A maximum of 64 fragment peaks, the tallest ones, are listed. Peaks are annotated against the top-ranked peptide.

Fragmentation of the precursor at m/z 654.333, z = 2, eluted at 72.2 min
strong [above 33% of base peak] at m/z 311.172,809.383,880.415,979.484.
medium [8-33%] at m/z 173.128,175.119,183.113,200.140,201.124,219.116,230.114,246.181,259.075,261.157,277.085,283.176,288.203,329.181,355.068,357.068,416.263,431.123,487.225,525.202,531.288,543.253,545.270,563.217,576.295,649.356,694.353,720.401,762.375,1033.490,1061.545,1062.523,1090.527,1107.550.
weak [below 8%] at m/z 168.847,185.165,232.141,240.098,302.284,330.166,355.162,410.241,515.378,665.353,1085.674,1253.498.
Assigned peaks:
175.119	y1
232.141	y2
416.263	y4
531.288	y5
694.353	y6
809.383	y7
880.415	y8
979.484	y9
1107.550	y10
201.124	b2
329.181	b3
1090.527	y10-NH3
545.270	y10-H2O++
183.113	b2-H2O
311.172	b3-H2O
410.241	b4-H2O
173.128	a2
230.114	TQ internal
Hits:
- VTQVADYDLAGR | 0.99
Chemical formula: C56H90N16O20
Calculated monoisotopic mass: 1306.6517 Da
From protein: Ribosomal protein uS12 methylthiotransferase RimO (rimO, O67016)
Stretches of unproven order: V1-T2, L9-A10

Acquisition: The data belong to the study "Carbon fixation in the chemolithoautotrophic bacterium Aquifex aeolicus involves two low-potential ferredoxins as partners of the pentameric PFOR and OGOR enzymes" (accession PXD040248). Species sampled: Aquifex aeolicus. The sample: strain: VF5; material: cells; medium: SME mineral medium with thiosulfate under H2/CO2; time: late exponential phase; extract: total protein extract (5% SDS), S-Trap digestion. Digested with trypsin. Fragment spectra were generated by HCD and measured on Q Exactive.